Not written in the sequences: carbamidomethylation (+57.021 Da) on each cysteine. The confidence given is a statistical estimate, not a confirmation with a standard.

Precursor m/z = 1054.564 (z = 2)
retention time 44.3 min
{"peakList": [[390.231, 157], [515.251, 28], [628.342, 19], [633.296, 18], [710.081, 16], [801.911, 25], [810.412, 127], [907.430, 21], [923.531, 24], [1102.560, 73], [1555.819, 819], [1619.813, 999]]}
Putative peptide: LYLVPGTYVDVM(ox)LLGGPER
Confidence: probable, 90%
Also possible: -
Modified residues: oxidation on M12
Chemical formula: C97H154N22O28S
Theoretical neutral mass: 2107.1024 Da
Bonds covered: 5 of 18
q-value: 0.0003
Precursor neutral mass: 2107.113 Da
Explained peaks: y15+ 1619.81, y15-CH4SO+ 1555.82, b3+ 390.23, y15++ 810.41, y10+ 1102.56, y5+ 515.25, y15-NH3++ 801.91, y9-CH4SO+ 923.53, y6+ 628.34

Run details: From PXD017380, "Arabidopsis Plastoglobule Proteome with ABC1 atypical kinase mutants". Species: Arabidopsis thaliana. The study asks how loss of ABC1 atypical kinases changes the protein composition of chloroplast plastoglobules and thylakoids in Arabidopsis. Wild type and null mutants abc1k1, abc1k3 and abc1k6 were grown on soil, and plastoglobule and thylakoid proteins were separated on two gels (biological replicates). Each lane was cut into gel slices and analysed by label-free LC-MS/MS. Sample conditions: strain: Col-0; time: 2.5 weeks growth; medium: soil, 16 hour photoperiod. Proteolysis was carried out with trypsin. Measured on Q Exactive.